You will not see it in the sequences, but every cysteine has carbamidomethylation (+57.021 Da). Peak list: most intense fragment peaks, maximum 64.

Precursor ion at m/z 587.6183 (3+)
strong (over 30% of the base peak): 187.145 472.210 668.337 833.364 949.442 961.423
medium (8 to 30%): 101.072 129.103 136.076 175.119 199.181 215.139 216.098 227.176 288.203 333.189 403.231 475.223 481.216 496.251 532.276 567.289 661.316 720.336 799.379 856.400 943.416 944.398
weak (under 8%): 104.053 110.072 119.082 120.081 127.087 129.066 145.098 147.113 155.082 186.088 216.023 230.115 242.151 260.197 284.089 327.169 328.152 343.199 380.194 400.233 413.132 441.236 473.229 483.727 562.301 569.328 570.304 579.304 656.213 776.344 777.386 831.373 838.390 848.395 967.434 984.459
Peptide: TNKFASQQGMTAYGTR
Reliability: 0.99
Other candidates: -
Molecular formula: C74H117N23O25S | Monoisotopic mass: 1759.8312 Da | Matched intensity: 26% | Backbone bonds with an ion: 10 of 15 | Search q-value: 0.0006 | Protein match: Calponin-1 (Cnn1, Q08091) | Location: 170-185 | Precursor neutral mass: 1759.833 Da | Residues the ladder does not order: T1-N2, K3-A5, S6-Q7, G14-T15
Peaks accounted for: 101.072 is Imm-Q, 104.053 is Imm-M, 120.081 is Imm-F, 136.076 is Imm-Y, 175.119 is y1, 216.098 is b2, 327.169 is b3-NH3, 333.189 is y3, 380.194 is b7-H2O²⁺, 473.229 is b9-NH3²⁺, 483.727 is y9-H2O²⁺, 496.251 is y4, 562.301 is b5, 567.289 is y5, 668.337 is y6, 777.386 is b7, 799.379 is y7, 838.390 is y8-H2O, 856.400 is y8, 967.434 is y9-NH3, 984.459 is y9

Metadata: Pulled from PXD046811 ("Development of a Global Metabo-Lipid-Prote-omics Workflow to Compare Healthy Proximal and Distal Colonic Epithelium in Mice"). The sample was prepared from Mus musculus. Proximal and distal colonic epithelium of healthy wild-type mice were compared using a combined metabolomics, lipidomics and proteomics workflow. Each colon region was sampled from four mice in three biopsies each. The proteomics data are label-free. Conditions of this sample: genotype: wild type; health: healthy. The digesting enzyme was trypsin. MS2 spectra: HCD, acquired on Q Exactive HF-X.